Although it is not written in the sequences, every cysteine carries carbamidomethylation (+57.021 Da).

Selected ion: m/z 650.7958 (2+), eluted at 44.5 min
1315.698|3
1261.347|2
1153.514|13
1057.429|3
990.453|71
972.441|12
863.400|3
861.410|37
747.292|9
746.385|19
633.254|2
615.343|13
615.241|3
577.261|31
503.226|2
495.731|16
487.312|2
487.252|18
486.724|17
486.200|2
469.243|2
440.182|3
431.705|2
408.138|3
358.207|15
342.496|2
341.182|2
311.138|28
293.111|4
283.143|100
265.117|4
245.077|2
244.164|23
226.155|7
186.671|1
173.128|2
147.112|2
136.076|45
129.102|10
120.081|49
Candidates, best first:
1. FYEDMKENPK: firm
Molecular formula: C58H85N13O19S
Monoisotopic mass: 1299.5805 Da
Mass error: -2.7 ppm
Cleavages seen: 9 of 9
Measured neutral mass: 1299.577 Da
Stretches of unproven order: none
Fragment matches:
  147.11 y1
  244.16 y2
  358.21 y3
  487.25 y4
  615.34 y5
  746.39 y6
  861.41 y7
  990.45 y8
  495.73 y8^2+
  1153.51 y9
  577.26 y9^2+
  311.14 b2
  440.18 b3
  1057.43 b8
  129.10 y1-H2O
  226.16 y2-H2O
  341.18 y3-NH3
  469.24 y4-H2O
  972.44 y8-H2O
  486.72 y8-H2O^2+
  283.14 a2
  245.08 int(ED)
  265.12 int(YE-CO)
  293.11 int(YE)
  408.14 int(YED)
  503.23 int(MKEN)
  120.08 immonium F
  136.08 immonium Y

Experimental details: Origin (species): Homo sapiens. Fragmentation = HCD.